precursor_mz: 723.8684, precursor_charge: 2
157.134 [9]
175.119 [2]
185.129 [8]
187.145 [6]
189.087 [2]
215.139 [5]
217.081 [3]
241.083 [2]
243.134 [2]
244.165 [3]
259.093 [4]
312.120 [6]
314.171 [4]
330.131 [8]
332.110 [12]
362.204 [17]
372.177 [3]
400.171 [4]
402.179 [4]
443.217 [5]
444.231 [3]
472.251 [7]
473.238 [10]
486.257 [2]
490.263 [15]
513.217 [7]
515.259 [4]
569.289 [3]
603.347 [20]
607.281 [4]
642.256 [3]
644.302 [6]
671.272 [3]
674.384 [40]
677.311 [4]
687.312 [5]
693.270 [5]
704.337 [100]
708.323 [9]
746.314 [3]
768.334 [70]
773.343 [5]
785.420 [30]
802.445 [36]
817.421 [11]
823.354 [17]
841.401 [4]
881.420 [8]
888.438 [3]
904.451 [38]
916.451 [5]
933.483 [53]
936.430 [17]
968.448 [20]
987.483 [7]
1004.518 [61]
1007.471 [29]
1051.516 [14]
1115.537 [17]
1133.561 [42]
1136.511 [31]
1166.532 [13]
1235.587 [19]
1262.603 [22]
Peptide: ALEEAMQALQSQK (confidence 99%)
Theoretical neutral mass: 1445.7184 Da | Error: +2.6 ppm | Intensity explained: 46% | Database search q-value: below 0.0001 | Observed mass: 1445.722 Da
Fragment ions:
mz,ion
362.204,y3
490.263,y4
603.347,y5
674.384,y6
802.445,y7
933.483,y8
1004.518,y9
1133.561,y10
1262.603,y11
185.129,b2
314.171,b3
443.217,b4
773.343,b7
472.251,y4-18
473.238,y4-17
785.420,y7-17
916.451,y8-17
157.134,a2
215.139,internal LE-28
241.083,internal EE-18
243.134,internal LE
259.093,internal EE
312.120,internal EEA-18
330.131,internal EEA
372.177,internal LEE
402.179,internal AMQA
444.231,internal MQAL
Likely interfering peptide: SEDFSLPAYM(ox)DR/2 at m/z 723.82, with y1 175.119, b2 217.081, b3 332.110, y6 768.334, y7 881.420, y8 968.448

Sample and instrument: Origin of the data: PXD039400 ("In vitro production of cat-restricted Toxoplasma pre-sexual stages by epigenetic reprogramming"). Species in the dataset: Homo sapiens and Toxoplasma gondii RH. Digestion was done with trypsin. For these measurements the instrument was Q Exactive HF.